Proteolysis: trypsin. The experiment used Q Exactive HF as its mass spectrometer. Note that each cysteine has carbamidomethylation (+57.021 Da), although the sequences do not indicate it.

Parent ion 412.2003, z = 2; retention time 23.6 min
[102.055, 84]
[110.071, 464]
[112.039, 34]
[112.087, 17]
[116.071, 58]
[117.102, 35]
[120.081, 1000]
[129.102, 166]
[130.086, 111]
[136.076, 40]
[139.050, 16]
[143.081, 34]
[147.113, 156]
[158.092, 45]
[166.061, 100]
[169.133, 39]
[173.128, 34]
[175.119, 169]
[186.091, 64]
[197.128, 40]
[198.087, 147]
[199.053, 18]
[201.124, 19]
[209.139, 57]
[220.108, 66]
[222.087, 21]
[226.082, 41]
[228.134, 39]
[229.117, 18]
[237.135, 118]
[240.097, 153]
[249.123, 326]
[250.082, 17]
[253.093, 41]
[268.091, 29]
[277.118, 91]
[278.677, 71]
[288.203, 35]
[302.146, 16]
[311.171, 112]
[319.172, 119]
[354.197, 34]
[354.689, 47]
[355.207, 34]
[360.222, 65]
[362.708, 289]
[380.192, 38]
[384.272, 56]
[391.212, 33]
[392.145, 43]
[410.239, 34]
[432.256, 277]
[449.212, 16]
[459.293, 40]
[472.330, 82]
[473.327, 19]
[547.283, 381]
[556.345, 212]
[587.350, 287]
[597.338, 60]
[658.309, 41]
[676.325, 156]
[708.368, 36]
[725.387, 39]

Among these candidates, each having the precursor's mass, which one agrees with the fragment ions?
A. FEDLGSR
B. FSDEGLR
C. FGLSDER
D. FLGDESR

Best fit: A
Matched b and y fragment ions: 7 for A, 3 for B, 2 for C and 2 for D.

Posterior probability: 99%
Peaks accounted for: y1 +R at 175.119, y3 +GS at 319.172, y4 +L at 432.256, y5 +D at 547.283, y6 +E at 676.325, b2 +FE at 277.118, b3 +D at 392.145, y1-NH3 at 158.092, y3-NH3 at 302.146, y6-H2O at 658.309, a2 at 249.123, internal DL-CO at 201.124, internal DL at 229.117, imm. E at 102.055, imm. R-NH3 at 112.087, imm. F at 120.081